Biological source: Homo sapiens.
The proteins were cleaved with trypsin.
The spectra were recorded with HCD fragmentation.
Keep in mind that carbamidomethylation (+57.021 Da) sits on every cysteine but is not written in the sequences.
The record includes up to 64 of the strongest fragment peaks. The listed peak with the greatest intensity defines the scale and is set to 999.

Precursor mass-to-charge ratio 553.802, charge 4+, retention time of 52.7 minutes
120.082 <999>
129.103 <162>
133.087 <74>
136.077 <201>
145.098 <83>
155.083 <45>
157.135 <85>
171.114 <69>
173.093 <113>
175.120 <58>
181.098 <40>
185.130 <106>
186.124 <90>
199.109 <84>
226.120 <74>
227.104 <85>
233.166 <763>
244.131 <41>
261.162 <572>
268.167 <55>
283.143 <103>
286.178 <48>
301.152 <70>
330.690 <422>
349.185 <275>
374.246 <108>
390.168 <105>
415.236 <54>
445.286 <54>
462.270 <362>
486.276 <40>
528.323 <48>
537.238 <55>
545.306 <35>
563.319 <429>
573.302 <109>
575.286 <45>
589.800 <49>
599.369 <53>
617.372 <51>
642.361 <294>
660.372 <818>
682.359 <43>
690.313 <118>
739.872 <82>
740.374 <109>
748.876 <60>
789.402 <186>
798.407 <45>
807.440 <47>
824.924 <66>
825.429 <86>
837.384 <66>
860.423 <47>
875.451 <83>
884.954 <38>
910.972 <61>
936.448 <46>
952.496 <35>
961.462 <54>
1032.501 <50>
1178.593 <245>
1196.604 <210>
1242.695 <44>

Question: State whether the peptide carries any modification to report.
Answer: No, nothing to report.

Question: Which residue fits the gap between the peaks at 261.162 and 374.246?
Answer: The step is 113.084; leucine or isoleucine (L/I) has residue mass 113.084 and matches it.

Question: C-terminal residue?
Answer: R, that is, arginine.

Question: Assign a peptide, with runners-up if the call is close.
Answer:
  LFIATAVDGKPEYFPTISSR [99%]

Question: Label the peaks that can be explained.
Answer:
120.082: imm(F)
660.372: y(6)
233.166: a(2)
261.162: b(2)
563.319: y(5)
330.690: y(6)(2+)
462.270: y(4)
642.361: y(6)-H2O
349.185: y(3)
1178.593: y(10)-H2O
1196.604: y(10)
136.077: imm(Y)
789.402: y(14)-H2O(2+)
173.093: int(AT)
740.374: y(13)-H2O(2+) 13C
374.246: b(3)
185.130: int(IA)
390.168: int(PEY)
186.124: int(GK)
825.429: y(15)-H2O(2+) 13C
227.104: int(PE)
157.135: int(IA-CO)
199.109: int(PT)
145.098: int(AT-CO)
875.451: y(16)-H2O(2+)
739.872: y(13)-H2O(2+)
226.120: int(ATA-H2O)
301.152: int(DGK)
171.114: int(AV)
824.924: y(15)-H2O(2+)
910.972: y(17)-H2O(2+)
748.876: y(13)(2+)
175.120: y(1)
268.167: int(IAT-H2O)
537.238: int(PEYF)
445.286: b(4)
617.372: b(6)
589.800: y(10)-H2O(2+)
528.323: b(5)-H2O
286.178: int(IAT)
807.440: y(7)
155.083: int(AT-H2O)
798.407: y(14)(2+)
682.359: y(12)-H2O(2+)
244.131: int(ATA)
181.098: int(PT-H2O)
545.306: y(5)-H2O
952.496: y(8)-H2O

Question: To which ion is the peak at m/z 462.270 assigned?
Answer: Ion: y(4). m/z: 462.270. Corresponds to the last 4 residues (ISSR), charge 1+.

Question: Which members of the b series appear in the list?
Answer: b2, b3, b4 and b6.